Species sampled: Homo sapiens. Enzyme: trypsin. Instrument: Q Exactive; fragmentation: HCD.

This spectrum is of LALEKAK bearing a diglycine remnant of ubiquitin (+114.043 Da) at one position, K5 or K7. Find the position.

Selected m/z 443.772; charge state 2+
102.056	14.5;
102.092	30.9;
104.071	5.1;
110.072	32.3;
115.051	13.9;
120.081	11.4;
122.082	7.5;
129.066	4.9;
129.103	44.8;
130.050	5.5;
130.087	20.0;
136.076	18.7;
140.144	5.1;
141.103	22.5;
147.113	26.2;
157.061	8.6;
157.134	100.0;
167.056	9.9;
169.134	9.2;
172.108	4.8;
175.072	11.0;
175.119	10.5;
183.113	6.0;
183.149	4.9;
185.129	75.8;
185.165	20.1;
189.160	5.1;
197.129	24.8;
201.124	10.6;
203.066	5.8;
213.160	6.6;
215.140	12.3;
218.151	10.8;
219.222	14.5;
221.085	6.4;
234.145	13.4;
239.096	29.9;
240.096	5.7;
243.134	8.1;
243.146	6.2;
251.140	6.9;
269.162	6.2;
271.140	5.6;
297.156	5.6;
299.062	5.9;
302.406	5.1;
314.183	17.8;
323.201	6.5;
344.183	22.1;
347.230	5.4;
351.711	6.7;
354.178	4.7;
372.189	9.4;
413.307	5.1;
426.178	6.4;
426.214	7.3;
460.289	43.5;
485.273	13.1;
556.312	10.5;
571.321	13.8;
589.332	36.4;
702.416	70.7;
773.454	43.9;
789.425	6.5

Putting the modification on K5 matches y1 at 147.113 and y2 at 218.151; putting it on K7 does not. The site turns out to be K5: LALEK(gg)AK.

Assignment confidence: high, 99%
Peak annotations:
- 157.134: a2
- 185.129: b2
- 702.416: y5
- 129.103: y1-H2O
- 773.454: y6
- 460.289: y3
- 589.332: y4
- 147.113: y1
- 130.087: y1-NH3
- 314.183: K(gg)A internal
- 102.056: immonium E
- 571.321: y4-H2O
- 485.273: LEK(gg) internal
- 215.140: LE-CO internal
- 218.151: y2
- 201.124: y2-NH3
- 556.312: ALEK(gg) internal
- 372.189: EK(gg) internal
- 243.134: LE internal
- 351.711: y5++
- 354.178: EK(gg)-H2O internal